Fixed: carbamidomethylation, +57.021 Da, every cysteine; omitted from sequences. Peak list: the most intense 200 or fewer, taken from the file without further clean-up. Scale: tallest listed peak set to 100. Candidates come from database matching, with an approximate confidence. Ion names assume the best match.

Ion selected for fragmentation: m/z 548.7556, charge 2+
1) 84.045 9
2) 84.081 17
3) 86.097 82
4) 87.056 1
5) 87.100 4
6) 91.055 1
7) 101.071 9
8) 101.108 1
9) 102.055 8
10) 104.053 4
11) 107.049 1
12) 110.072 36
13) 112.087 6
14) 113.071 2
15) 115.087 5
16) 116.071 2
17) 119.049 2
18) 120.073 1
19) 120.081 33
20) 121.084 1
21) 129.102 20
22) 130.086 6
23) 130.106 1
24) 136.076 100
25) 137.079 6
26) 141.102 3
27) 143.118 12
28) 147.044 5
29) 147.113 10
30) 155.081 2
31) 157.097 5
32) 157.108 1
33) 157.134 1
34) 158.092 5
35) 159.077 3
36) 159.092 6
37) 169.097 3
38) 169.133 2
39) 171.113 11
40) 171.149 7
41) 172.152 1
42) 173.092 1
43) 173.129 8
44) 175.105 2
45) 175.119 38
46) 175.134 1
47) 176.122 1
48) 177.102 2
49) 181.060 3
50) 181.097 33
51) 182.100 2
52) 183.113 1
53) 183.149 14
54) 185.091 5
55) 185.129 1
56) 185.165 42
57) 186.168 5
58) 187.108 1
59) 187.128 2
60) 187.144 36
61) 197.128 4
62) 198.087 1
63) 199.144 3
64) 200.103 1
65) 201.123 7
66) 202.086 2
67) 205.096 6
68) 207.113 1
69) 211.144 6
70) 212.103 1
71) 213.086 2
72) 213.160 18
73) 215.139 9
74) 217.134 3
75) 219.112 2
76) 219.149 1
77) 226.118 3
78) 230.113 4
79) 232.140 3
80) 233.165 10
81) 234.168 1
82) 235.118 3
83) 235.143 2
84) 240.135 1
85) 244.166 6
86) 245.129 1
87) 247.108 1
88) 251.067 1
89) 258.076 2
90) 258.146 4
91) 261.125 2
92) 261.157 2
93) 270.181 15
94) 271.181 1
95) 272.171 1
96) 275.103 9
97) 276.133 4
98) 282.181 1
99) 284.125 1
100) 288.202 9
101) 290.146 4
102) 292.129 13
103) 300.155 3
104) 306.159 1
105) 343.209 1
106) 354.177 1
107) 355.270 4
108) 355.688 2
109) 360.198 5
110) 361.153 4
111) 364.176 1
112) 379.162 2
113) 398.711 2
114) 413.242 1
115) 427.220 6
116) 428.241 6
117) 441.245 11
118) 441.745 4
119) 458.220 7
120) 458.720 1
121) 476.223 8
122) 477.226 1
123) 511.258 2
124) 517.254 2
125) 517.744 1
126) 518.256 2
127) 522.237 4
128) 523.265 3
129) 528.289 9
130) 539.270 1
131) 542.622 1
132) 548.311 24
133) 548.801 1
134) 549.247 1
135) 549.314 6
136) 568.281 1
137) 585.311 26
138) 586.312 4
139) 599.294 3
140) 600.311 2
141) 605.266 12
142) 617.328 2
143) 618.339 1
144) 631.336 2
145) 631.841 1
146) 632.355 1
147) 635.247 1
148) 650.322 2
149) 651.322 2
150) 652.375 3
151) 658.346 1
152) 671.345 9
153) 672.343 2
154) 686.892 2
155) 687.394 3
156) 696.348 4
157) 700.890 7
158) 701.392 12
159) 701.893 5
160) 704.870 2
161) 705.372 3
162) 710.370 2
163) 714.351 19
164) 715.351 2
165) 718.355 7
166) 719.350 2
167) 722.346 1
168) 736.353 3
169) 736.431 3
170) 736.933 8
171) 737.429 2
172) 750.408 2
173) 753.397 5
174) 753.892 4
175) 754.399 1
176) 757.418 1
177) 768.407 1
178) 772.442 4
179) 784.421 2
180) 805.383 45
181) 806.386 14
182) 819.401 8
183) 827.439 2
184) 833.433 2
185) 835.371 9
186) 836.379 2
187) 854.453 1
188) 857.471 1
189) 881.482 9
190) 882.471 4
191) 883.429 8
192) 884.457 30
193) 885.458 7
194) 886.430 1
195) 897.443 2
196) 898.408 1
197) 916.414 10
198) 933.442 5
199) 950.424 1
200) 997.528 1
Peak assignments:
175.119  y1
290.146  y2
476.223  y3
605.266  y4
718.355  y5
805.383  y6
933.442  y7
292.129  b2
379.162  b3
157.108  y1-H2O
158.092  y1-NH3
458.220  y3-H2O
916.414  y7-NH3
275.103  b2-NH3
361.153  b3-H2O
84.045  imm(E-H2O)
86.097  imm(L/I)
101.071  imm(Q)
102.055  imm(E)
112.087  imm(R-NH3)
136.076  imm(Y)
159.092  imm(W)
87.100  imm(L/I) isotope
137.079  imm(Y) isotope
176.122  y1 isotope
477.226  y3 isotope
806.386  y6 isotope
Assignment: YQSIEWDR
Certainty: confident
Other candidates: none
PTMs: none
Chemical formula: C49H69N13O16
Precursor error: -1.7 ppm
Backbone bonds with an ion: 7 of 7
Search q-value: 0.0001
Protein: Chromosome segregation protein SMC (MXAN_3550, Q1D6I0)
Taxon: Myxococcus xanthus
Likely interfering peptide: VLGLEGPAQGR [z=2] - b2 213.160, y2 232.140, b3 270.181, y3 360.198, y5 528.289, y6 585.311, y7 714.351, y8 827.439, y9 884.457

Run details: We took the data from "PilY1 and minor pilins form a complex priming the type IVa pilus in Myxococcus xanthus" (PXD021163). The sample originates from Myxococcus xanthus DK 1622. The study asks how PilY1 and four minor pilins contribute to type IVa pilus extension in Myxococcus xanthus. Label-free proteomics was used on whole-cell extracts of cells grown on CTT agar and on pull-downs of tagged PilY1.3 or PilW3 against tagged GFP controls, to find interaction partners within the pilus machine. Sample conditions: strain: DK1622 derivative. Proteolytic enzyme: trypsin. Spectra from Q Exactive.